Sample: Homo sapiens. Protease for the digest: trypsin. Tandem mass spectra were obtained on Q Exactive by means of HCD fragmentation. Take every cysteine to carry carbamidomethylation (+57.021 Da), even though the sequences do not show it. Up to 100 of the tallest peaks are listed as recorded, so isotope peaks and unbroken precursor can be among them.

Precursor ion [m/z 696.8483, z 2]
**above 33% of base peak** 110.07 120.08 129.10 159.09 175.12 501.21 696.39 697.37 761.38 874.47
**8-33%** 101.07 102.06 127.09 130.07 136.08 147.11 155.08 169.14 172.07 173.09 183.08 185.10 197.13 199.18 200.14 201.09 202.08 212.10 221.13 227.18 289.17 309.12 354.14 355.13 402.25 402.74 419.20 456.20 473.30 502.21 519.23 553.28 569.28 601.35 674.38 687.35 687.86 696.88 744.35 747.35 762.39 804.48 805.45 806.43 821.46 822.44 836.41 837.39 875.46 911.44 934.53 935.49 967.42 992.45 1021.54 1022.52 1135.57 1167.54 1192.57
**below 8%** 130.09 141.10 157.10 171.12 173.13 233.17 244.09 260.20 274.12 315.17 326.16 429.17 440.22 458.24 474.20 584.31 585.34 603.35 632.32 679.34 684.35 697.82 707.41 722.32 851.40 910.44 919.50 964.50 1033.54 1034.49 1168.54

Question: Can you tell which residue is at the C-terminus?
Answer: Arginine, R.

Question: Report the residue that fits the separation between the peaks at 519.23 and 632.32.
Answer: The spacing comes out at 113.09. That corresponds to leucine or isoleucine (L/I), residue mass 113.08.

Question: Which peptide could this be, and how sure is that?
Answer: EAGNFICQALNR
Confidence: secure, 99%
Close rivals: none in contention

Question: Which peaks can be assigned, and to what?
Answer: 175.12 = y1 | 289.17 = y2 | 402.25 = y3 | 601.35 = y5 | 761.38 = y6 | 874.47 = y7 | 1021.54 = y8 | 1135.57 = y9 | 201.09 = b2 | 519.23 = b5 | 632.32 = b6 | 744.35 = y6-NH3 | 183.08 = b2-H2O | 354.14 = b4-H2O | 355.13 = b4-NH3 | 501.21 = b5-H2O | 102.06 = a1 | 173.09 = a2 | 101.07 = imm Q | 120.08 = imm F | 502.21 = b5-H2O 13C | 762.39 = y6 13C | 875.46 = y7 13C

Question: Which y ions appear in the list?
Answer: y1, y2, y3, y5, y6, y7, y8 and y9.